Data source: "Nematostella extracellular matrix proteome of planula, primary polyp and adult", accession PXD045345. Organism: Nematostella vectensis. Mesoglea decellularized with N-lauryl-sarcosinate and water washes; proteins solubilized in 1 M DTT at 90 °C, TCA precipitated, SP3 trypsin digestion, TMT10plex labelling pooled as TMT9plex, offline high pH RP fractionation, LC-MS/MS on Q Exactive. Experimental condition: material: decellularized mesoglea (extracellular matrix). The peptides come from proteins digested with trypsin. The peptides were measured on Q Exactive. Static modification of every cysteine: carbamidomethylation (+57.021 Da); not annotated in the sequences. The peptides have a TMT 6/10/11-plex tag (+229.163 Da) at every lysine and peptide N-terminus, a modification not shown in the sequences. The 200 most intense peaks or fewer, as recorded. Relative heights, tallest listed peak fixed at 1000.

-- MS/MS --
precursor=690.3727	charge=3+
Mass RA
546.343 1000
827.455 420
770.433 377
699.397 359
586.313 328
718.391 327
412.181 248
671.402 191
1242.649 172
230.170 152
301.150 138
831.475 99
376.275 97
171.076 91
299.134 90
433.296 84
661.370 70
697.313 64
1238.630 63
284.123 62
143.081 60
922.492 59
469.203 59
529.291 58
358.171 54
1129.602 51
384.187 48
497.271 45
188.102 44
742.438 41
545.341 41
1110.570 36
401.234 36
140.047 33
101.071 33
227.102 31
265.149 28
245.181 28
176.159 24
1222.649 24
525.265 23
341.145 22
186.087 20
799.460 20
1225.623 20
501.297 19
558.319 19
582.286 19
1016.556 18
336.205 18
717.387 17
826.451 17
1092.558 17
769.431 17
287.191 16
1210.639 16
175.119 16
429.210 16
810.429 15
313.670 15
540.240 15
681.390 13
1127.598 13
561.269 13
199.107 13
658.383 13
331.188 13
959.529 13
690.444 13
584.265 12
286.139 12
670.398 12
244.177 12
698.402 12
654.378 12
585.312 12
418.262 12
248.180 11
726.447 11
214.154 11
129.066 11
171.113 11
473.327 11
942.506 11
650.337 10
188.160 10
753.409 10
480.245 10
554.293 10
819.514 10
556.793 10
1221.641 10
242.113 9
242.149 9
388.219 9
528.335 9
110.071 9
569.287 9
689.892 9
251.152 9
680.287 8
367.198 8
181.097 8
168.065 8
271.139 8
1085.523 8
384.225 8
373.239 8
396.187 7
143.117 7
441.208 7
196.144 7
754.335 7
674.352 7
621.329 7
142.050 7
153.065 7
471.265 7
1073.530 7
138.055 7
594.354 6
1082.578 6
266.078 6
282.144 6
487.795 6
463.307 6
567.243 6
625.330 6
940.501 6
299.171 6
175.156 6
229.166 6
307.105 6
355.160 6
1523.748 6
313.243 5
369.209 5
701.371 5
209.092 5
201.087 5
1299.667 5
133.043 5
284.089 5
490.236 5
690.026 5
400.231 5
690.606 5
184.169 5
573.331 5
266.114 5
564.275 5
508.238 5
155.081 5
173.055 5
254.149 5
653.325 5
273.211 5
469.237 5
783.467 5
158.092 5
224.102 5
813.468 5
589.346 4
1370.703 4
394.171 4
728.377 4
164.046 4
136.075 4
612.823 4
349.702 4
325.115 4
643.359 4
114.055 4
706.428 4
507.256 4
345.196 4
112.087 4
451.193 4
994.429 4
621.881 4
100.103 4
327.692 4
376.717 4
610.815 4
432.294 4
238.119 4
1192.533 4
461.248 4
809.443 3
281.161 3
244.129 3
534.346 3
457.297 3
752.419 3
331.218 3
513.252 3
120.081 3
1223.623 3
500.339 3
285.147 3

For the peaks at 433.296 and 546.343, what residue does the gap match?
Gap: 113.047 | Match: proline (P) with oxidation | Residue mass: 113.048

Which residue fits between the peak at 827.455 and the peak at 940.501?
Spacing 113.046 -> proline (P) with oxidation, residue mass 113.048.

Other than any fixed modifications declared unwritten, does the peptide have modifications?
Yes. Modification(s): oxidation on P8, oxidation on P9 and oxidation on P15.

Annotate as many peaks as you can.
| m/z | ion |
|---|---|
| 376.275 | y_1 +K |
| 433.296 | y_2 +G |
| 546.343 | y_3 +P(ox) |
| 661.370 | y_4 +D |
| 331.188 | y_4 2+ |
| 718.391 | y_5 +G |
| 831.475 | y_6 +I |
| 959.529 | y_7 +Q |
| 1016.556 | y_8 +G |
| 1129.602 | y_9 +P(ox) |
| 1242.649 | y_10 +P(ox) |
| 1299.667 | y_11 +G |
| 650.337 | y_11 2+ |
| 1370.703 | y_12 +A |
| 287.191 | b_1 +G |
| 401.234 | b_2 +N |
| 529.291 | b_3 +Q |
| 586.313 | b_4 +G |
| 699.397 | b_5 +I |
| 770.433 | b_6 +A |
| 827.455 | b_7 +G |
| 940.501 | b_8 +P(ox) |
| 1110.570 | b_10 +P(ox)G |
| 1238.630 | b_11 +Q |
| 1523.748 | b_14 +IGD |
| 528.335 | y_3-H2O |
| 643.359 | y_4-H2O |
| 701.371 | y_5-NH3 |
| 813.468 | y_6-H2O |
| 942.506 | y_7-NH3 |
| 471.265 | y_7-H2O 2+ |
| 556.793 | y_9-NH3 2+ |
| 1225.623 | y_10-NH3 |
| 612.823 | y_10-H2O 2+ |
| 569.287 | b_4-NH3 |
| 681.390 | b_5-H2O |
| 752.419 | b_6-H2O |
| 753.409 | b_6-NH3 |
| 809.443 | b_7-H2O |
| 810.429 | b_7-NH3 |
| 922.492 | b_8-H2O |
| 1092.558 | b_10-H2O |
| 373.239 | a_2 |
| 501.297 | a_3 |
| 558.319 | a_4 |
| 671.402 | a_5 |
| 742.438 | a_6 |
| 799.460 | a_7 |
| 1082.578 | a_10 |
| 1210.639 | a_11 |
| 129.066 | int. AG |
| 143.081 | int. GP(ox)-CO |
| 143.117 | int. GI-CO |
| 158.092 | int. QG-CO |
| 171.076 | int. GP(ox) |
| 171.113 | int. GI |
| 173.055 | int. GD |
| 186.087 | int. QG |
| 199.107 | int. P(ox)P(ox)-CO |
| 214.154 | int. QI-CO |
| 227.102 | int. P(ox)P(ox) |
| 242.113 | int. AGP(ox) |
| 242.149 | int. QI |
| 284.123 | int. GP(ox)P(ox) |
| 286.139 | int. IGD |
| 299.134 | int. P(ox)GQ |
| 299.171 | int. QGI |
| 341.145 | int. GP(ox)P(ox)G |
| 355.160 | int. AGP(ox)P(ox) |
| 412.181 | int. P(ox)P(ox)GQ |
| 469.237 | int. P(ox)GQIG |
| 525.265 | int. P(ox)P(ox)GQI |
| 582.286 | int. P(ox)P(ox)GQIG |
| 584.265 | int. P(ox)GQIGD |
| 101.071 | imm. Q |
| 230.170 | whole tag |

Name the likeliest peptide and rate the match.
- GNQGIAGP(ox)P(ox)GQIGDP(ox)GK (0.90)

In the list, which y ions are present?
y1, y2, y3, y4, y5, y6, y7, y8, y9, y10, y11 and y12.

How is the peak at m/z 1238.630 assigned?
The peak at m/z 1238.630 comes from b_11, that is, the first 11 residues (GNQGIAGPPGQ), charge 1+.

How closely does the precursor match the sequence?
m/z calculated: 690.3724. Resulting error: +0.4 ppm.